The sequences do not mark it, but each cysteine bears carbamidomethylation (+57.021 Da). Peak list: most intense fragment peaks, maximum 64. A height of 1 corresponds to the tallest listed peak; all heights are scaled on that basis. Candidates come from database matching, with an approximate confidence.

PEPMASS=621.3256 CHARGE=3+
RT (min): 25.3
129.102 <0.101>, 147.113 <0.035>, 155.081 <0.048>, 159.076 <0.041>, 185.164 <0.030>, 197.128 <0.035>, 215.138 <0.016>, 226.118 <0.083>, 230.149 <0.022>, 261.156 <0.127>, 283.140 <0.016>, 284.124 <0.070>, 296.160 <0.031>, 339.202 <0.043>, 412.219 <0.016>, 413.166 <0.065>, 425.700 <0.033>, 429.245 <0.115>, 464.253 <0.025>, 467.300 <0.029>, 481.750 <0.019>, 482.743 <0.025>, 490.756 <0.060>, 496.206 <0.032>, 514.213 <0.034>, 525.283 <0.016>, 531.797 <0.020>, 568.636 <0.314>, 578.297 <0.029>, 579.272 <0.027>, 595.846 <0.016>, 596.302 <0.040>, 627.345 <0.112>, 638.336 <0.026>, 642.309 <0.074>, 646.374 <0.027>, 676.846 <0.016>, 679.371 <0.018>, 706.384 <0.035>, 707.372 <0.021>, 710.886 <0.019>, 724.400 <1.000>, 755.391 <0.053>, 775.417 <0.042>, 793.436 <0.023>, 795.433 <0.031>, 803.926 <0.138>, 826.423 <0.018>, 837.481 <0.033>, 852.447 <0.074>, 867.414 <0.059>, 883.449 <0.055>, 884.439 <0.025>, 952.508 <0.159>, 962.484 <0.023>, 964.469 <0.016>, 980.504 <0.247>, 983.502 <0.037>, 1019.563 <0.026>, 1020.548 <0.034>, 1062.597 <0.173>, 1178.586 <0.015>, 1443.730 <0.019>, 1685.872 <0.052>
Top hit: SAPGEETKPQIPPTPANK, probability 99%
Modified residues: none
Theoretical neutral mass: 1860.9581 Da
Explained intensity: 71%
Backbone bonds with an ion: 13 of 17
Protein's organism: Sordaria macrospora
Residues the ladder does not order: S1-A2, P9-Q10, P13-T14, P15-A16
Peak identities: 129.102 y1-H2O, 147.113 y1, 155.081 int(PG), 159.076 b2, 226.118 int(PQ), 230.149 int(TK), 261.156 y2, 283.140 int(PAN), 284.124 int(PGE), 296.160 int(PPT), 339.202 int(PQI), 412.219 y4-NH3, 413.166 int(PGEE), 429.245 y4, 464.253 int(PPTPA), 467.300 int(KPQI), 514.213 int(PGEET), 531.797 y10^2, 568.636 y16^3, 578.297 int(PPTPAN), 595.846 y11^2, 627.345 y6, 642.309 int(PGEETK), 646.374 y12^2, 706.384 y7-H2O, 707.372 y7-NH3, 710.886 y13^2, 724.400 y7, 775.417 y14^2, 803.926 y15^2, 837.481 y8, 852.447 y16^2, 1062.597 y10, 1685.872 y16-H2O

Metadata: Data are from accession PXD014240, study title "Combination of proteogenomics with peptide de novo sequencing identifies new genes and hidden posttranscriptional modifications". Organism(s): Sordaria macrospora. Sample details: strain: R19027 (wild type); genotype: wild type; genome: PRJNA391581; material: mycelium; time: 7 days; medium: BMM liquid medium; method: trypsin digestion, pH 8. The proteins had been digested by trypsin.